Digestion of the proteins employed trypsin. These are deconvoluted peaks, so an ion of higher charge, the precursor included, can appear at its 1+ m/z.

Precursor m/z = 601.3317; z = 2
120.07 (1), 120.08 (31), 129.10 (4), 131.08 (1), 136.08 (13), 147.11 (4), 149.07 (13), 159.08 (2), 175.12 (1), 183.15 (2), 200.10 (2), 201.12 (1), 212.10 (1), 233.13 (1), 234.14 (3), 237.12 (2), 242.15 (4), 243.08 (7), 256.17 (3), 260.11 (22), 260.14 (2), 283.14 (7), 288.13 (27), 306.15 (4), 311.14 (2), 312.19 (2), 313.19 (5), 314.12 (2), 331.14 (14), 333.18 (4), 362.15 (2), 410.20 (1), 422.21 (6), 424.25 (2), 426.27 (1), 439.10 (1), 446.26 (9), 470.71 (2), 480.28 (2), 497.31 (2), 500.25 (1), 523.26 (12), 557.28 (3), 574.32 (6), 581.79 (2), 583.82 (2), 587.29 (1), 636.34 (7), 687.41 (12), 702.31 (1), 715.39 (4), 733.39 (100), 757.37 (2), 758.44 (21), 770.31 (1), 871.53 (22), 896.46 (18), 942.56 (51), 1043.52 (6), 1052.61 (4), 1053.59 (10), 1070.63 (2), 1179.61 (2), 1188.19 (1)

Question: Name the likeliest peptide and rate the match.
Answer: MQALALQLADK, high, 99%

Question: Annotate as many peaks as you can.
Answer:
  129.10 y_1-H2O
  147.11 y_1
  243.08 b_2-NH3
  256.17 int(ALA)
  260.11 b_2
  313.19 int(QAL)
  314.12 b_3-NH3
  331.14 b_3
  333.18 y_3
  446.26 y_4
  557.28 y_5-NH3
  574.32 y_5
  687.41 y_6
  758.44 y_7
  871.53 y_8
  942.56 y_9
  1052.61 y_10-H2O
  1053.59 y_10-NH3
  1070.63 y_10

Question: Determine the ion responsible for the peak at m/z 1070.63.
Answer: The ion observed at m/z 1070.63 is y_10. It represents the last 10 residues (QALALQLADK), charge 1+.

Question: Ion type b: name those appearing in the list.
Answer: b2 and b3.

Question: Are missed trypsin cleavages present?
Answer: Missed sites: 0.